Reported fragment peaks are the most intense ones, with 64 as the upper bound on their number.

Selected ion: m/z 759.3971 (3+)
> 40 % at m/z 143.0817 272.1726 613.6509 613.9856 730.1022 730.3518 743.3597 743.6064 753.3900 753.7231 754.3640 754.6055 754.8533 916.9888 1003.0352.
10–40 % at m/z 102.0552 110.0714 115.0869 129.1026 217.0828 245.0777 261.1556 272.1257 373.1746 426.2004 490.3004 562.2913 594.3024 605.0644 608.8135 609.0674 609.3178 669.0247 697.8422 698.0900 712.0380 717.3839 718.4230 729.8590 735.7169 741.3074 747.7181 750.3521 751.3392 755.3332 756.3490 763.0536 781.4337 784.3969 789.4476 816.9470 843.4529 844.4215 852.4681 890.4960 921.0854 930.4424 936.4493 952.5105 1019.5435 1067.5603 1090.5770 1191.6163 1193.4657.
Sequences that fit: {"AAETAEAAKNKTAETAEVTKNK": "99%"}
Modified residues: none; Formula: C94H162N28O37; Theoretical neutral mass: 2275.1656 Da; Explained intensity: 42%; Cleavages seen: 18 of 21; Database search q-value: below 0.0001; Order not shown by the fragments: N10-K11, T19-K20, N21-K22
Interpreted peaks:
ion	m/z
imm. E	102.0552
a2	115.0869
y1-H2O	129.1026
b2	143.0817
y2	261.1556
b3	272.1257
b4	373.1746
b5-H2O	426.2004
y4	490.3004
y19(3+)	669.0247
y20(3+)	712.0380
y13(2+)	717.3839
y6	718.4230
y21(3+)	735.7169
p-H2O(3+)	753.3900
p-NH3(3+)	753.7231
y14(2+)	781.4337
y7	789.4476
y15(2+)	816.9470
y16-H2O(2+)	843.4529
b17(2+)	844.4215
y16(2+)	852.4681
y8	890.4960
y17(2+)	916.9888
y18(2+)	952.5105
y19(2+)	1003.0352
y9	1019.5435
y20(2+)	1067.5603
y10	1090.5770
y11	1191.6163

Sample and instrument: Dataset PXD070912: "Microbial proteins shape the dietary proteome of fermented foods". Sample conditions: material: tempeh; extract: SDS lysate, S-Trap tryptic peptides. The enzyme used for digestion was trypsin. Which instrument and fragmentation? Orbitrap Exploris 480 and HCD.